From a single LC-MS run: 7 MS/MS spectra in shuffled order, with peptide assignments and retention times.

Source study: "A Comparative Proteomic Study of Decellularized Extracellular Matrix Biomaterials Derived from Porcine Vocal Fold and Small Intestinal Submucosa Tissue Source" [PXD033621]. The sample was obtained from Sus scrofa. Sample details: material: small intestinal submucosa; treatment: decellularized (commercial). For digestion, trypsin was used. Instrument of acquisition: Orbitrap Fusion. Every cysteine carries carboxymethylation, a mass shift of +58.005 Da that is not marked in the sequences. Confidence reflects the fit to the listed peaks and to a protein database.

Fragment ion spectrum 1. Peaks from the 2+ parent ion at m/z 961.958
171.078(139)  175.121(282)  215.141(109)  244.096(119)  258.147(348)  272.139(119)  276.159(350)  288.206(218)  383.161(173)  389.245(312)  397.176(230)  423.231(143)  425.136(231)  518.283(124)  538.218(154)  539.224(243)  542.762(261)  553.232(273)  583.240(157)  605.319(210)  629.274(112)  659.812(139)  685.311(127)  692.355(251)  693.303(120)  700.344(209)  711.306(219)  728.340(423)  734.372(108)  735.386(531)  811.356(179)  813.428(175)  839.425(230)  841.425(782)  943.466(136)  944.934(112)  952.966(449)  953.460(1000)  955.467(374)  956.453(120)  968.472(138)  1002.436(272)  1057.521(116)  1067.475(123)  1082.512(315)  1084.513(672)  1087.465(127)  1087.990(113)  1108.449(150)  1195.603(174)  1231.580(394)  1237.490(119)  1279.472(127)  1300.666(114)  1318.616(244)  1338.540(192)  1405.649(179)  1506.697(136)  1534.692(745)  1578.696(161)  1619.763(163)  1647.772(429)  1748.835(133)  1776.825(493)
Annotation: 244.096 is internal NE; 258.147 is y(2)-H2O; 272.139 is b(2); 276.159 is y(2); 389.245 is y(3); 518.283 is y(4); 542.762 is b(9)^2; 605.319 is y(5); 629.274 is b(5); 659.812 is b(11)^2; 692.355 is y(6); 700.344 is a(6); 711.306 is b(6)-NH3; 728.340 is b(6); 813.428 is a(7); 839.425 is y(7); 841.425 is b(7); 952.966 is parent-H2O^2; 953.460 is parent-NH3^2; 955.467 is b(8); 968.472 is y(8); 1067.475 is b(9)-NH3; 1082.512 is y(9); 1084.513 is b(9); 1195.603 is y(10); 1231.580 is b(10); 1318.616 is b(11); 1405.649 is b(12); 1506.697 is a(13); 1534.692 is b(13); 1647.772 is b(14); 1748.835 is y(15)-H2O; 1776.825 is b(15)
Candidate: RDNENVINEFSSELEK
Certainty: 0.99
Eluted at 76.6 min

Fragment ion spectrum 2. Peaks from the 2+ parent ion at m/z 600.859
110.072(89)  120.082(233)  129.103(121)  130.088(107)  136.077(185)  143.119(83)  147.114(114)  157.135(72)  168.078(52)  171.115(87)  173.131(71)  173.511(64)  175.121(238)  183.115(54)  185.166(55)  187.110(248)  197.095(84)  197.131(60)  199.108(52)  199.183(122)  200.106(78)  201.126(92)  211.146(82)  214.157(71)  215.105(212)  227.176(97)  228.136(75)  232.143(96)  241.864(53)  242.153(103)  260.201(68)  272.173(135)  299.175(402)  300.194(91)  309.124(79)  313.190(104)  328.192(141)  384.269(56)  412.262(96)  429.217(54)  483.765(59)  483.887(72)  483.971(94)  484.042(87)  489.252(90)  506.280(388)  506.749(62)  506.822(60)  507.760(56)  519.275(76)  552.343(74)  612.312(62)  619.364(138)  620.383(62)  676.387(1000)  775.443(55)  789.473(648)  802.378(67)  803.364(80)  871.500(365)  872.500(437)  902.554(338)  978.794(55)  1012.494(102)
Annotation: 136.077 is imm Y; 143.119 is a(2); 171.115 is b(2); 175.121 is y(1); 199.183 is internal LL-CO; 200.106 is internal AQ; 211.146 is internal LP; 214.157 is internal QL-CO; 227.176 is internal LL; 242.153 is internal QL; 299.175 is b(3); 313.190 is internal AQL; 412.262 is b(4); 489.252 is y(4)-NH3; 506.280 is y(4); 619.364 is y(5); 676.387 is y(6); 789.473 is y(7); 902.554 is y(8)
Candidate: VAQLLGLPAYR
Certainty: 0.99
Eluted at 77.5 min

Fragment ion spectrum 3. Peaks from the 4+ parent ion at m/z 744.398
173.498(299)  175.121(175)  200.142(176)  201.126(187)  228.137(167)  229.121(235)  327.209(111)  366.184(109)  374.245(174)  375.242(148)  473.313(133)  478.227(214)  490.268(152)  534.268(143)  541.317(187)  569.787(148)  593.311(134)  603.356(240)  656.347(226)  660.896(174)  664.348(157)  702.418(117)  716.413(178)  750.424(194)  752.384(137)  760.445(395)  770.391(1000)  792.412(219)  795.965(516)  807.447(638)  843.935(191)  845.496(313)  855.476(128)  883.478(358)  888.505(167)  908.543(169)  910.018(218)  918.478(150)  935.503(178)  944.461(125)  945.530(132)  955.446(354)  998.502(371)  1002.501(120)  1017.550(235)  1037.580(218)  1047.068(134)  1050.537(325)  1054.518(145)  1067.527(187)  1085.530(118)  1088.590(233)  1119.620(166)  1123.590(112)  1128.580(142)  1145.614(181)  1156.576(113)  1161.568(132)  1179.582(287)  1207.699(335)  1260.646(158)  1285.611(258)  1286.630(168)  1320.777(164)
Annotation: 201.126 is internal LD-CO; 228.137 is internal GGL; 229.121 is internal LD; 327.209 is internal AVVG; 374.245 is y(4); 473.313 is y(5); 534.268 is b(11)-H2O^2; 541.317 is b(5); 569.787 is b(12)-H2O^2; 656.347 is b(6); 660.896 is y(13)^2; 716.413 is y(14)-NH3^2; 752.384 is b(8)-H2O; 760.445 is y(15)^2; 770.391 is b(8); 795.965 is y(16)^2; 845.496 is y(17)^2; 855.476 is a(9); 883.478 is b(9); 908.543 is y(9); 910.018 is y(18)^2; 945.530 is y(19)^2; 998.502 is b(10); 1037.580 is y(10); 1067.527 is b(11)-H2O; 1085.530 is b(11); 1128.580 is a(12); 1156.576 is b(12); 1207.699 is y(12); 1285.611 is b(13); 1320.777 is y(13)
Candidate: RLEAADGGLDSAEVAAQLGLEHQAVVGAVK
Certainty: 0.99
Eluted at 80.8 min

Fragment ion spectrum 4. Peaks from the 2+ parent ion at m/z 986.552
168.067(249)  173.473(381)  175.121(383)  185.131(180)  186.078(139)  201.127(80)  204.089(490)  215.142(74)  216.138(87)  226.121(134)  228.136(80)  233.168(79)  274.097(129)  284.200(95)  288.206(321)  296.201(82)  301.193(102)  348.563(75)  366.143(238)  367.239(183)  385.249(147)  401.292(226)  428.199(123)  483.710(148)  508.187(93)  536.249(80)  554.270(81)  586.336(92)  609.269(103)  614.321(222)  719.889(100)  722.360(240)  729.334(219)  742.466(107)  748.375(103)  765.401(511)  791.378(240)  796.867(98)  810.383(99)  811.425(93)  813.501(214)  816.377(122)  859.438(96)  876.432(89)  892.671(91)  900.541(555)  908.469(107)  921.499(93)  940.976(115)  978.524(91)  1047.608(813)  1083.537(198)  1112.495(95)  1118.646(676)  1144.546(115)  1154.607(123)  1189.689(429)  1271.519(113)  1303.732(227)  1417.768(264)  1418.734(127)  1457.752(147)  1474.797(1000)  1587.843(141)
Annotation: 175.121 is y(1); 185.131 is b(2); 201.127 is internal VT; 215.142 is internal TL; 228.136 is internal QV; 284.200 is b(3); 288.206 is y(2); 367.239 is b(4)-H2O; 385.249 is b(4); 401.292 is y(3); 586.336 is y(11)-H2O^2; 742.466 is y(6); 813.501 is y(7); 900.541 is y(8); 1047.608 is y(9); 1118.646 is y(10); 1189.689 is y(11); 1303.732 is y(12); 1417.768 is y(13); 1457.752 is y(14)-NH3; 1474.797 is y(14)
Candidate: ALVTLGNNAAFSANQVIIR
Certainty: 0.99
Eluted at 86.2 min

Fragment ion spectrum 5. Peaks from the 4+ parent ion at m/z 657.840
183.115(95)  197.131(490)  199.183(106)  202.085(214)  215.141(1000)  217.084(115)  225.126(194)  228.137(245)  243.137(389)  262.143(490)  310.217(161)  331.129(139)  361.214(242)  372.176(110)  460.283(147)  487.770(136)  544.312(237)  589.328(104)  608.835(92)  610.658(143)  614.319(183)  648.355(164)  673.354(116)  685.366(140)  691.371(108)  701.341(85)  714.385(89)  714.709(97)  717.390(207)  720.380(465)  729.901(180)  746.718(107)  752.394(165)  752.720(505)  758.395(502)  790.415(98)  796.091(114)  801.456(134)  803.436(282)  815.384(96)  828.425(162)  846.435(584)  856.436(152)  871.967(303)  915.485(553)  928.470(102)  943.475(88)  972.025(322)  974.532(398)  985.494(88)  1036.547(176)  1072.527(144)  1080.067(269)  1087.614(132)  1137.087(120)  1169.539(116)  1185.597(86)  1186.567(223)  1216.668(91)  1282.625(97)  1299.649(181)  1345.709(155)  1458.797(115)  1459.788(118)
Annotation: 202.085 is internal NS; 215.141 is a(2); 217.084 is internal SE; 225.126 is b(2)-H2O; 228.137 is internal IN; 243.137 is b(2); 262.143 is y(2); 331.129 is internal NSE; 361.214 is y(3); 372.176 is internal SHF; 460.283 is y(4); 487.770 is y(8)^2; 544.312 is y(9)^2; 589.328 is y(5); 608.835 is y(10)^2; 610.658 is y(15)^3; 648.355 is y(16)^3; 673.354 is y(11)^2; 691.371 is y(17)^3; 717.390 is y(6); 720.380 is y(18)^3; 729.901 is y(12)^2; 758.395 is y(19)^3; 796.091 is y(20)^3; 803.436 is y(13)^2; 828.425 is y(7)-H2O; 846.435 is y(7); 871.967 is y(14)^2; 915.485 is y(15)^2; 972.025 is y(16)^2; 974.532 is y(8); 1036.547 is y(17)^2; 1080.067 is y(18)^2; 1087.614 is y(9); 1137.087 is y(19)^2; 1216.668 is y(10); 1345.709 is y(11); 1458.797 is y(12)
Candidate: ELINSELSHFLEEIKEQEVVDK
Certainty: 0.99
Eluted at 100.3 min

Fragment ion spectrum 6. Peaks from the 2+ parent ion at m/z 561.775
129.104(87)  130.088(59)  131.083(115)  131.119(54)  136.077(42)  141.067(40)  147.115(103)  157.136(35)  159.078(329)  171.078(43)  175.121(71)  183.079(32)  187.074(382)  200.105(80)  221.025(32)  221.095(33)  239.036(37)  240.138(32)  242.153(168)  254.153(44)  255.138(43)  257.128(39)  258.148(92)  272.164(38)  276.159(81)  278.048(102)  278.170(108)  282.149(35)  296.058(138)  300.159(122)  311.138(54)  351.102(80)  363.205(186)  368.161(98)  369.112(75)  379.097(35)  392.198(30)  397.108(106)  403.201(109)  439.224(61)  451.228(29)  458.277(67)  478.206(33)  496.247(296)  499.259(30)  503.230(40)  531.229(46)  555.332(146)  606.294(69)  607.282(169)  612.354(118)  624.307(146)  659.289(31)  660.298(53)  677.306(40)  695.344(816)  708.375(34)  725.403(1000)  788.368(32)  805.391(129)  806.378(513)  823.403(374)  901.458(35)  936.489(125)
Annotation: 129.104 is y(1)-H2O; 130.088 is y(1)-NH3; 136.077 is imm Y; 147.115 is y(1); 159.078 is a(2); 187.074 is b(2); 200.105 is internal QA; 221.095 is internal GY; 242.153 is internal LQ; 257.128 is internal AQG; 258.148 is y(2)-H2O; 272.164 is a(3); 276.159 is y(2); 282.149 is b(3)-H2O; 300.159 is b(3); 403.201 is y(7)-H2O^2; 439.224 is y(3); 496.247 is y(4); 499.259 is b(5); 606.294 is y(5)-H2O; 607.282 is y(5)-NH3; 624.307 is y(5); 695.344 is y(6); 805.391 is y(7)-H2O; 806.378 is y(7)-NH3; 823.403 is y(7); 936.489 is y(8)
Candidate: DALQAQGYEK
Certainty: 0.99
Eluted at 41.2 min

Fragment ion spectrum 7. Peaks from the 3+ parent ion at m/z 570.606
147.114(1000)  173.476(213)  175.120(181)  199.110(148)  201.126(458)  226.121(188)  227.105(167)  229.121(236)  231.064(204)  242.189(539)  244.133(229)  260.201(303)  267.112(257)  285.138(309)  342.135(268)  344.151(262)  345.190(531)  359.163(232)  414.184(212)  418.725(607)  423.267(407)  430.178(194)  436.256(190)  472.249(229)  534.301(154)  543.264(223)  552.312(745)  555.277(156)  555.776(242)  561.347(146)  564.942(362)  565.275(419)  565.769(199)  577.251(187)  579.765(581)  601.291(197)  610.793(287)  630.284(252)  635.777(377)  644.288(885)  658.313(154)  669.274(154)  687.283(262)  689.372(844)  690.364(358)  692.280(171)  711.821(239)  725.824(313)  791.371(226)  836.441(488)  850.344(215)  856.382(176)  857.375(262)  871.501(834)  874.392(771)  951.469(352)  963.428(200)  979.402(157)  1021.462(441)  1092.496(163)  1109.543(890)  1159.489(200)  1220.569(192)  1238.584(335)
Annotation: 147.114 is y(1); 201.126 is internal DL-CO; 226.121 is b(2)-H2O; 227.105 is b(2)-NH3; 229.121 is internal DL; 231.064 is internal DD; 242.189 is y(2)-H2O; 244.133 is b(2); 260.201 is y(2); 267.112 is internal HE; 285.138 is internal FH; 342.135 is b(3)-NH3; 344.151 is internal DDL; 345.190 is y(5)^2; 359.163 is b(3); 414.184 is internal FHE; 418.725 is y(6)^2; 423.267 is y(3); 430.178 is internal HEY; 472.249 is b(4); 534.301 is y(4)-H2O; 543.264 is internal HEYL; 552.312 is y(4); 555.277 is y(9)^2; 564.942 is parent-NH3^3; 565.275 is parent-NH3^3+i; 577.251 is internal FHEY; 579.765 is b(10)^2; 601.291 is b(5); 610.793 is y(10)-H2O^2; 635.777 is b(11)-NH3^2; 644.288 is b(11)^2; 658.313 is b(6); 689.372 is y(5); 725.824 is b(12)^2; 791.371 is y(13)^2; 836.441 is y(6); 856.382 is b(8)-H2O; 874.392 is b(8); 951.469 is y(7); 1021.462 is b(9); 1109.543 is y(9); 1220.569 is y(10)-H2O; 1238.584 is y(10)
Candidate: KDDLEGTDFHEYLK
Certainty: 0.99
Eluted at 60.8 min